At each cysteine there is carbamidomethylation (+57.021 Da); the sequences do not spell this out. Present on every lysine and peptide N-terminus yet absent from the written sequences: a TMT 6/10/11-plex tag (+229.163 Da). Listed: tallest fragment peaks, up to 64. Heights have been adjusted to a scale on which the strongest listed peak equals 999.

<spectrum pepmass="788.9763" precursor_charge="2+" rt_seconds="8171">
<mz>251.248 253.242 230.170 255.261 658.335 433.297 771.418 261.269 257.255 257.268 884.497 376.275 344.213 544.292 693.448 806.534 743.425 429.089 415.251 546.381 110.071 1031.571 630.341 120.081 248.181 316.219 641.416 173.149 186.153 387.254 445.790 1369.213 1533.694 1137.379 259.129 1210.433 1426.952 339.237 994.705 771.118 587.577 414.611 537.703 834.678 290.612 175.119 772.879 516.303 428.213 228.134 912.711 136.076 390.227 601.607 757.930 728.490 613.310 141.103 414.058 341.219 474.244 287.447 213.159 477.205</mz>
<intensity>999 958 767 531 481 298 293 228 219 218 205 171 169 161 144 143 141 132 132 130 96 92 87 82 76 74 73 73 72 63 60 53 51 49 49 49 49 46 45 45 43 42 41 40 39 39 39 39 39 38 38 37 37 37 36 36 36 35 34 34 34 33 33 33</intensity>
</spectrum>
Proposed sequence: NAENILFIGK
Chance of being right: 0.50
Close rivals: NAENLLFIGK, 0.50
Mass alone cannot separate the I and L versions.
Precursor neutral mass: 1575.938 Da
Explained peaks under the best match:
- 230.170: cleaved tag
- 658.335: b4
- 433.297: y2
- 771.418: b5
- 884.497: b6
- 376.275: y1
- 344.213: b1
- 544.292: b3
- 693.448: y4
- 806.534: y5
- 743.425: a5
- 415.251: b2
- 546.381: y3
- 1031.571: b7
- 630.341: a4
- 120.081: Imm-F
- 316.219: a1
- 387.254: a2
- 516.303: a3
- 428.213: internal AENI
- 341.219: internal NIL

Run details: The sample was prepared from Cyprinodon variegatus. The sample: run type: fraction series; material: liver; sex: male; TMT mix: 5 ethinyl estradiol 100 ng/L pools and 5 solvent control (DMSO) pools; time: 7 days exposure. Digest: trypsin. Measurements were performed with LTQ Orbitrap Elite as the instrument.